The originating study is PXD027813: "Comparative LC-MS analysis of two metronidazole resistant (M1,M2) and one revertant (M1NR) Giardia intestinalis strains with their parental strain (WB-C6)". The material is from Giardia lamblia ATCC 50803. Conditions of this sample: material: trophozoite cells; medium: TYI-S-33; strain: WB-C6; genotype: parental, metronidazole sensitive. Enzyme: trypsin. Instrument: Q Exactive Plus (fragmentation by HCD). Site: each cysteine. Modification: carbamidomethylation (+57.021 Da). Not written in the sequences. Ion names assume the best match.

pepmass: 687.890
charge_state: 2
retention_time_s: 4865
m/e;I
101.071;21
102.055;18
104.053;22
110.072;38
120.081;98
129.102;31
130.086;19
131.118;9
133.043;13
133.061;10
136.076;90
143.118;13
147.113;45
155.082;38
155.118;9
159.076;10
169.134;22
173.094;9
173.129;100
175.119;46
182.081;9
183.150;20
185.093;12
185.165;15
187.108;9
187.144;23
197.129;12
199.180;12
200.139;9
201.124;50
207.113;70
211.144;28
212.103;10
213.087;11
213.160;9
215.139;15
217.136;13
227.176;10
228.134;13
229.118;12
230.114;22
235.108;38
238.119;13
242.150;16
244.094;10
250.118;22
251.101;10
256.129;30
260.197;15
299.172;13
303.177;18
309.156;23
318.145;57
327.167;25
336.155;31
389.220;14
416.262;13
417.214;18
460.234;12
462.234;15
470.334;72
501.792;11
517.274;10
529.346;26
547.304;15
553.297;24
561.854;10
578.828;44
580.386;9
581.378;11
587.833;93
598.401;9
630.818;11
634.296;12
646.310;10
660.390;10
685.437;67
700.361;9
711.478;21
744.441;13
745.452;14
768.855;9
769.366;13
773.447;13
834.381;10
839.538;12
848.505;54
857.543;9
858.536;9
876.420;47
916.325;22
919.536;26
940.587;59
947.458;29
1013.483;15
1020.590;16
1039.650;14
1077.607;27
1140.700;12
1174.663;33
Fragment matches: [(175.12, "y1 +R"), (303.18, "y3 +GA"), (416.26, "y4 +L"), (529.35, "y5 +L"), (685.44, "y7 +GV"), (848.51, "y8 +Y"), (919.54, "y9 +A"), (1020.59, "y10 +T"), (1077.61, "y11 +G"), (1174.66, "y12 +P"), (587.83, "y12(2+)"), (201.12, "b2 +SI"), (501.79, "y10-18(2+)"), (578.83, "y12-18(2+)"), (173.13, "a2"), (212.10, "internal GTA-18"), (230.11, "internal GTA"), (238.12, "internal PGT-18"), (242.15, "internal LGA"), (256.13, "internal PGT"), (318.15, "internal TAY-18"), (327.17, "internal PGTA"), (336.16, "internal TAY"), (136.08, "immonium Y")]
Peptide candidates: {"SIPGTAYGVLLGAR": "99%"}
Bond coverage: 10 of 13 | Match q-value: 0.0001 | Protein match: Uncharacterized protein (GL50803_0011034, A8B2V7) | Residues: 21-34 | Observed mass: 1373.765 Da | Order not shown by the fragments: S1-I2, G8-V9, G12-A13